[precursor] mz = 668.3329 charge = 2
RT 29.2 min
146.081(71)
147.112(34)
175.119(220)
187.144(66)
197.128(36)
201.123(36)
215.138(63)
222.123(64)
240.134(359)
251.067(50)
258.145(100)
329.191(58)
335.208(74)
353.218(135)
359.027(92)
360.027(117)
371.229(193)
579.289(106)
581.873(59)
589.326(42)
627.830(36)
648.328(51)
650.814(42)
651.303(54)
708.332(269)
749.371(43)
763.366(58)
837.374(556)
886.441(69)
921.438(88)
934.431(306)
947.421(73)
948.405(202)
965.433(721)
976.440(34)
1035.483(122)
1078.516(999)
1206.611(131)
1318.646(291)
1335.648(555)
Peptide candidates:
1. EKLQEEM(+31.99)LQR | fairly confident, 90%
Modifications: dioxidation on M7
Mass error: +0.9 ppm
Intensity explained: 69%
Backbone bonds with an ion: 7 of 9
Species: Homo sapiens
Neutral mass: 1334.651 Da
Residues the ladder does not order: M7-Q9
Peaks accounted for: y8 = 1078.516, y7 = 965.433, y6 = 837.374, precursor = 1335.648, b2-H2O = 240.134, y5 = 708.332, y1 = 175.119, y7-NH3 = 948.405, b3 = 371.229, b3-H2O = 353.218, y9 = 1206.611, y4 = 579.289, b2 = 258.145, y7-H2O = 947.421

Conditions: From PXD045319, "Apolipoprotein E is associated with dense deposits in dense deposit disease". The sample material stems from Homo sapiens. Experimental condition: material: laser-microdissected glomeruli (FFPE kidney biopsy); clinical group: dense deposit disease. Proteolysis: trypsin.